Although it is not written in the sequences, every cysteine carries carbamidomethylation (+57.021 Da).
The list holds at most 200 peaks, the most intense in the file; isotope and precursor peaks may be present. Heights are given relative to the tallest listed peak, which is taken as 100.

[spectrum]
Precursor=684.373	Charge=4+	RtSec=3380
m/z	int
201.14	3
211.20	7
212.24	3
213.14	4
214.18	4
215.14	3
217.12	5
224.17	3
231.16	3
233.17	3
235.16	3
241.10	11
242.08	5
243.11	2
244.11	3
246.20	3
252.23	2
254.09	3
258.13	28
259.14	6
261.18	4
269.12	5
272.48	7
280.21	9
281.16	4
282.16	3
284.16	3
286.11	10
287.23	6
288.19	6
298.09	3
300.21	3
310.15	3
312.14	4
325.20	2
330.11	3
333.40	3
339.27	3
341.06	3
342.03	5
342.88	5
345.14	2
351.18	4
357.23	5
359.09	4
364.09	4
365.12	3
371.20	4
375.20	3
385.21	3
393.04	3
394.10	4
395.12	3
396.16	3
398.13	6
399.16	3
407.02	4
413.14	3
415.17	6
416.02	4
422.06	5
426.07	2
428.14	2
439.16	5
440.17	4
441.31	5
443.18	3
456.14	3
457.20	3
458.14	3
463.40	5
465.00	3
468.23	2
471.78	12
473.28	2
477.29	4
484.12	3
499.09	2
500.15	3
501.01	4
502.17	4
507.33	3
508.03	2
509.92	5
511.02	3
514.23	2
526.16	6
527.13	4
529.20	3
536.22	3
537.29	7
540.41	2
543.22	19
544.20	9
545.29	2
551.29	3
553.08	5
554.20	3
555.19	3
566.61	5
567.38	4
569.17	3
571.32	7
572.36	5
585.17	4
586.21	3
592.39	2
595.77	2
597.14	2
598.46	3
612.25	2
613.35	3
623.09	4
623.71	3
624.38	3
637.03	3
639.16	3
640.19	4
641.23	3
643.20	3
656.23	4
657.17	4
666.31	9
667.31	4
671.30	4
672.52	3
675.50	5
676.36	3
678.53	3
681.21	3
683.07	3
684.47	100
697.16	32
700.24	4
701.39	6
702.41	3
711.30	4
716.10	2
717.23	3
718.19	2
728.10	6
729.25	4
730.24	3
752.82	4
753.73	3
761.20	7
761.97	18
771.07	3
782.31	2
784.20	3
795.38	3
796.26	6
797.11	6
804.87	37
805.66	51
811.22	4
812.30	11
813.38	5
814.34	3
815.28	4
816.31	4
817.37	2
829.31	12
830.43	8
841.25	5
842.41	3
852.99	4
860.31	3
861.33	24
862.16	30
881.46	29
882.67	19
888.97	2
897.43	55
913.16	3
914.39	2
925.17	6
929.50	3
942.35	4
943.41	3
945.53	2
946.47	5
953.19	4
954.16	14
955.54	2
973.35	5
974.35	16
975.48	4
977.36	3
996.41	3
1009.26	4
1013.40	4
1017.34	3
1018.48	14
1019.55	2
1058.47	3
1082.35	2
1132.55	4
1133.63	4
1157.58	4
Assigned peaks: 543.22 y5; 671.30 y6 +K; 881.46 y8 +PL; 441.31 y8++; 1018.48 y9 +H; 509.92 y9++; 697.16 y12++ +FLN; 804.87 y14++ +SE; 861.33 y15++ +I; 897.43 y16++ +A; 286.11 b2 +WV; 357.23 b3 +A; 701.39 b6 +NTE; 829.31 b7 +Q; 942.35 b8 +I; 1013.40 b9 +A; 812.30 b7-NH3; 258.13 a2; 544.20 y5 isotope; 702.41 b6 isotope; 813.38 b7-NH3 isotope; 830.43 b7 isotope; 1019.55 y9 isotope
Best match: WVANTEQIAISEFLNHPLKPLSAR [0.99]
PTMs: none | Matched intensity: 27% | Species: Bacillus subtilis | Precursor neutral mass: 2733.463 Da | Residues whose order the peaks leave open: W1-V2, N4-E6, S11-E12, F13-N15, P17-L18, P20-R24

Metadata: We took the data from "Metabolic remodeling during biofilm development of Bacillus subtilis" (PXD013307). The origin of the sample is Bacillus subtilis subsp. subtilis NCIB 3610 = ATCC 6051 = DSM 10. Sample details: strain: NCIB 3610; material: pellicle biofilm cells; time: 32 h. The enzyme used for digestion was trypsin. Ions fragmented via HCD. The fragment scans are low resolution (about ±0.5 m/z).